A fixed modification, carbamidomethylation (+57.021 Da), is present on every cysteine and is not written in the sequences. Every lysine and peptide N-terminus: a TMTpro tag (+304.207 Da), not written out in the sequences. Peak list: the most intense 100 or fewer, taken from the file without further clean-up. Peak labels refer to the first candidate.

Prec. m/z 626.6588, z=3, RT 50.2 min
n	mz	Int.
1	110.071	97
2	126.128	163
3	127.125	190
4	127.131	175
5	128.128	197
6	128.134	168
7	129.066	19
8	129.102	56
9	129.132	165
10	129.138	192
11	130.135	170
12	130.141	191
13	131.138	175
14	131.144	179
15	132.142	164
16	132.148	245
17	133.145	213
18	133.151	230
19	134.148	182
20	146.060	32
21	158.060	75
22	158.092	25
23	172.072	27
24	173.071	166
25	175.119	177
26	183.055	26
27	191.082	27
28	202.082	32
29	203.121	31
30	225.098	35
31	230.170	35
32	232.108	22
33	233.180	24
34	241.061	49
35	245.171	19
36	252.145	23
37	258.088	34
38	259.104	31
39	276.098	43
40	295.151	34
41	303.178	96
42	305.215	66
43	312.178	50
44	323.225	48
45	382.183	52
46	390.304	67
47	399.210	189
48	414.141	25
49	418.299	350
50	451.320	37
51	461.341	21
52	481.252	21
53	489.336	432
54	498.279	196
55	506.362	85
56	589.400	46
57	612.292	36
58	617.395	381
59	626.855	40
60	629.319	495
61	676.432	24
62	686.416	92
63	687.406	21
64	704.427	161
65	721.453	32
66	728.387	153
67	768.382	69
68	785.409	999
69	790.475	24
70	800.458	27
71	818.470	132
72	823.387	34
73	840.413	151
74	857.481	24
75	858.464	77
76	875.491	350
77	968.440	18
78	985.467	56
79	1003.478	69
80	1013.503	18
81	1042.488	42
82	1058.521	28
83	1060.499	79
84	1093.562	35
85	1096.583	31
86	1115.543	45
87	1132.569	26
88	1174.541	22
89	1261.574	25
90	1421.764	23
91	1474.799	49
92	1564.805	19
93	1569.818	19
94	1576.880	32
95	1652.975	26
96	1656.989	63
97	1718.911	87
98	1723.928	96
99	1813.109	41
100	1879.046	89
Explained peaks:
ion	m/z
y1 +R	175.119
y2 +H	312.178
y3 +S	399.210
y4 +V	498.279
y5 +M	629.319
y6 +V	728.387
y7 +G	785.409
y8 +W[+31.9898]	1003.478
y9 +G	1060.499
y10 +N	1174.541
y11 +S	1261.574
b1 +L	418.299
b2 +A	489.336
b3 +Q	617.395
b4 +S	704.427
b5 +N	818.470
b6 +G	875.491
b7 +W[+31.9898]	1093.562
y1-NH3	158.092
y2-NH3	295.151
y3-NH3	382.183
y4-NH3	481.252
y5-NH3	612.292
y7-NH3	768.382
y8-H2O	985.467
y9-H2O	1042.488
b4-H2O	686.416
b4-NH3	687.406
b5-H2O	800.458
b6-H2O	857.481
b6-NH3	858.464
b8-H2O	1132.569
a1	390.304
a2	461.341
a3	589.400
a4	676.432
a5	790.475
int(NG)	172.072
int(SN)	202.082
int(SH)	225.098
int(SNG)	259.104
int(GW[+31.9898])	276.098
immonium H	110.071
intact tag	305.215
reporter	126.128
reporter	127.125
reporter	127.131
reporter	128.128
reporter	128.134
reporter	129.132
reporter	129.138
reporter	130.135
reporter	130.141
reporter	131.138
reporter	131.144
reporter	132.142
reporter	132.148
reporter	133.145
reporter	133.151
reporter	134.148
First choice: LAQSNGW[+31.9898]GVMVSHR
Assignment confidence: 0.90
PTMs: dioxidation on W7
Molecular formula: C74[13C]7H129N23[15N]2O24S
Theoretical neutral mass: 1876.9539 Da
Mass error: +0.4 ppm
Share of listed intensity explained: 82%
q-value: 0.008
Measured neutral mass: 1876.955 Da
Residues whose order the peaks leave open: none

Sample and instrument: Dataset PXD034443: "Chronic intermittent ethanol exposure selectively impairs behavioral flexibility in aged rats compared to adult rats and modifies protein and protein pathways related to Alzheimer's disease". Species sampled: Rattus norvegicus. Recorded for this sample: material: hippocampus; time: young adult (8 weeks old at start); tmt mix: ethanol gavage and water gavage rats; fraction: 8. The digest was prepared with trypsin. Which instrument? Q Exactive HF.